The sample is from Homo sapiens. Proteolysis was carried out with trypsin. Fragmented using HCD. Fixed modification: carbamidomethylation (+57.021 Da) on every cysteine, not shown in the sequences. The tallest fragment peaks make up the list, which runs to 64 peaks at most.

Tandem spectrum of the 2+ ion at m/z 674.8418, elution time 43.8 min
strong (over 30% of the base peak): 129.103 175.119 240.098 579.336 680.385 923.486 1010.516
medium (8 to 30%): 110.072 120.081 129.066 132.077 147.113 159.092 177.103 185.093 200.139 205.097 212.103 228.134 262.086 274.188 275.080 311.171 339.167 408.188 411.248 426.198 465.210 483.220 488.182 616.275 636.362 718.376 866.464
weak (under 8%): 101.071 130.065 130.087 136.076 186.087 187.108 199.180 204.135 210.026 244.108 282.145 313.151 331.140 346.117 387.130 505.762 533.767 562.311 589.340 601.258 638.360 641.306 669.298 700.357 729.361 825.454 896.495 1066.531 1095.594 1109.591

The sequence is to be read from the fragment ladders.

At charge 2+, a precursor m/z of 674.8418 gives a neutral mass of 1347.669 Da.

The y series goes from the C-terminus, and its starting value is water plus a proton (19.018):
y1 175.119: +156.101 = R
y2 274.188: +99.069 = V
y3 411.248: +137.060 = H
y5 579.336: +168.088 = a gap that fits A + P (order open)
y6 680.385: +101.049 = T
y7 866.464: +186.079 = W
y8 923.486: +57.022 = G
y9 1010.516: +87.030 = S
y10 1109.591: +99.075 = V
Beyond the last y ion, up to the whole peptide (MH+): 239.09 = an unassigned stretch

b series, N-terminal end first, starting from the mass of a proton (1.007):
b? 240.098: +239.091 = an unassigned stretch
b? 339.167: +99.069 = V
b? 426.198: +87.031 = S
b? 483.220: +57.022 = G
b? 669.298: +186.078 = W

Combined: [239.091 Da]VSGWT[168.088 Da]HVR. These steps give only the mass of each gap.

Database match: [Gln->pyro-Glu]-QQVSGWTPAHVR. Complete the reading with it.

Gap 239.091 -> [Gln->pyro-Glu]-QQ (239.091)
Gap 168.088 -> PA (168.090)
Its calculated mass is 1347.668 Da, and the precursor gives 1347.669.

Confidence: 0.99
Labelled peaks: 175.119 (y1), 274.188 (y2), 411.248 (y3), 579.336 (y5), 680.385 (y6), 866.464 (y7), 923.486 (y8), 1010.516 (y9), 505.762 (y9(2+)), 1109.591 (y10), 240.098 (b2), 339.167 (b3), 426.198 (b4), 483.220 (b5), 669.298 (b6), 562.311 (y5-NH3), 408.188 (b4-H2O), 465.210 (b5-H2O), 212.103 (a2), 311.171 (a3), 641.306 (a6), 187.108 (internal VS), 200.139 (internal QV-CO), 228.134 (internal QV), 244.108 (internal GW), 331.140 (internal SGW), 101.071 (imm(Q)), 110.072 (imm(H)), 159.092 (imm(W))